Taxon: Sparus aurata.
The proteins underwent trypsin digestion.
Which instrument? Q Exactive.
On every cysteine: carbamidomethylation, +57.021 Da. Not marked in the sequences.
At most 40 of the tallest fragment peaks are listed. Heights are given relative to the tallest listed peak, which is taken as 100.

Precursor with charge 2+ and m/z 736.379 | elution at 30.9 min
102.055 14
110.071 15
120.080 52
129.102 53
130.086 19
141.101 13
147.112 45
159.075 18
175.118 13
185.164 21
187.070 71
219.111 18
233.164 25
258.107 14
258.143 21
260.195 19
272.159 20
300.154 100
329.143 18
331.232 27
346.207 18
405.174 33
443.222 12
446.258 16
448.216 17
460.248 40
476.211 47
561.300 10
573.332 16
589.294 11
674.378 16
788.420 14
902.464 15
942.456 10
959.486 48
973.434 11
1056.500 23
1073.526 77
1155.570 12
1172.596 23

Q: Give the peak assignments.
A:
- y1 +K, 147.112
- y3 +AQ, 346.207
- y4 +N, 460.248
- y5 +L, 573.332
- y6 +T, 674.378
- y7 +N, 788.420
- y8 +N, 902.464
- y9 +G, 959.486
- y10 +N, 1073.526
- y11 +V, 1172.596
- b2 +GE, 187.070
- b3 +I, 300.154
- y1-H2O, 129.102
- y1-NH3, 130.086
- y2-NH3, 258.143
- y4-NH3, 443.222
- y9-NH3, 942.456
- y10-NH3, 1056.500
- y11-NH3, 1155.570
- a2, 159.075
- a3, 272.159
- Imm-E, 102.055

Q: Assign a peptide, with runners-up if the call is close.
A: GEIVNGNNTLNAQK
Confidence in the match: 99%

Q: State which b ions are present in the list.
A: b2 and b3.

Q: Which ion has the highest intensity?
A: m/z 300.154 is identified as b3, representing the first 3 residues (GEI), charge 1+.

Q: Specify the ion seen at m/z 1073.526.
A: The signal at m/z 1073.526 corresponds to y10, namely the last 10 residues (NGNNTLNAQK), charge 1+.